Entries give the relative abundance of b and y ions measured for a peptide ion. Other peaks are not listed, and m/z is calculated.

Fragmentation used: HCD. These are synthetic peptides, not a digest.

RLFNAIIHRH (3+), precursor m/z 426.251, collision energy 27
156.077 23 y1
225.122 12 y3^2+
266.156 6 b4^2+
270.192 4 b2
281.664 18 y4^2+
301.674 7 b5^2+
312.178 17 y2
338.206 6 y5^2+
358.216 1 b6^2+
373.725 1 y6^2+
417.261 10 b3
449.237 64 y3
531.304 46 b4
561.338 10 b9^2+
562.321 96 y4
602.341 100 b5
675.405 12 y5
715.425 37 b6
746.442 2 y6
828.509 7 b7

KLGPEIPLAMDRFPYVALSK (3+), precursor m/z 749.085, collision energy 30
147.113 35 y1
234.145 46 y2
242.186 19 b2
299.208 13 b3
347.229 16 y3
418.266 15 y4
517.334 4 y5
540.814 8 y9^2+
583.318 9 b11^2+
638.387 16 b6
734.903 8 b13^2+
777.451 6 y7
804.434 62 y14^2+
860.976 13 y15^2+
864.961 16 b15^2+
914.495 21 b16^2+
924.519 6 y8
925.498 6 y16^2+
950.013 40 b17^2+
974.024 25 y17^2+
1002.535 100 y18^2+
1006.556 20 b18^2+
1050.072 11 b19^2+
1059.077 43 y19^2+
1165.629 5 b11
1607.861 18 y14

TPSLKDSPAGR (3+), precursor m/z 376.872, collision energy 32
175.119 21 y1
199.108 17 b2
200.619 58 y4^2+
232.140 27 y2
244.135 9 y5^2+
303.178 83 y3
321.676 1 b6^2+
365.193 1 b7^2+
365.696 48 y7^2+
399.224 2 b4
400.230 100 y4
422.238 10 y8^2+
465.754 36 y9^2+
487.262 95 y5
514.280 12 y10^2+
527.319 1 b5
602.289 93 y6
642.346 1 b6
729.378 1 b7
730.384 39 y7
826.430 1 b8
843.468 6 y8
930.500 6 y9

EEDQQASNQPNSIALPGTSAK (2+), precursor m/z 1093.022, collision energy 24
147.113 1 y1
218.150 1 y2
259.092 1 b2
305.182 4 y3
374.119 1 b3
406.230 1 y4
463.251 3 y5
502.178 2 b4
560.304 100 y6
578.322 1 y12^2+
630.237 4 b5
673.388 15 y7
701.274 7 b6
744.425 19 y8
788.306 2 b7
842.437 2 y17^2+
857.509 3 y9
902.349 3 b8
906.466 1 y18^2+
944.541 3 y10
963.979 1 y19^2+
1030.407 14 b9
1058.584 1 y11
1155.637 35 y12
1241.503 1 b11
1283.695 5 y13
1328.535 1 b12
1397.738 5 y14
1441.619 2 b13
1484.770 9 y15
1512.656 3 b14
1555.807 6 y16
1625.740 8 b15
1683.866 1 y17
1880.862 1 b18

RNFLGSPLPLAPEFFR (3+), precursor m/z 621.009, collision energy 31
175.119 5 y1
266.156 2 b4^2+
271.151 1 b2
322.187 1 y2
338.182 4 b6^2+
348.179 17 y5^2+
383.698 3 y6^2+
386.709 7 b7^2+
418.220 5 b3
443.251 2 b8^2+
469.256 8 y3
488.766 22 y8^2+
491.777 6 b9^2+
531.304 5 b4
588.325 9 b5
598.298 5 y4
675.357 65 b6
695.351 91 y5
766.388 50 y6
772.410 5 b7
879.472 22 y7
885.494 90 b8
976.525 100 y8
1089.609 2 y9
1095.631 4 b10
1166.668 4 b11

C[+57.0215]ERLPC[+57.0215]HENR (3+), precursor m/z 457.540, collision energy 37
175.119 90 y1
278.135 16 y4^2+
289.162 71 y2
406.677 14 y6^2+
418.204 55 y3
446.182 84 b3
463.219 11 y7^2+
541.270 15 y8^2+
555.263 100 y4
559.266 82 b4
605.791 12 y9^2+
715.294 37 y5
812.347 17 y6
816.349 35 b6

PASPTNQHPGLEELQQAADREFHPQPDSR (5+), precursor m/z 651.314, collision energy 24
169.097 29 b2
175.119 9 y1
256.129 21 b3
262.151 100 y2
350.175 99 y6^2+
417.199 28 b8^2+
423.543 14 y10^3+
474.231 27 y4
492.238 28 y8^2+
550.778 3 b11^2+
615.299 5 b12^2+
632.310 16 y16^3+
634.810 7 y10^2+
679.820 8 b13^2+
696.331 21 b7
699.342 23 y6
718.338 9 y18^3+
727.842 4 y12^2+
736.362 12 b14^2+
757.365 24 b21^3+
807.391 52 y21^3+
833.390 15 b8
852.074 15 b23^3+
853.077 7 y22^3+
1209.078 5 b22^2+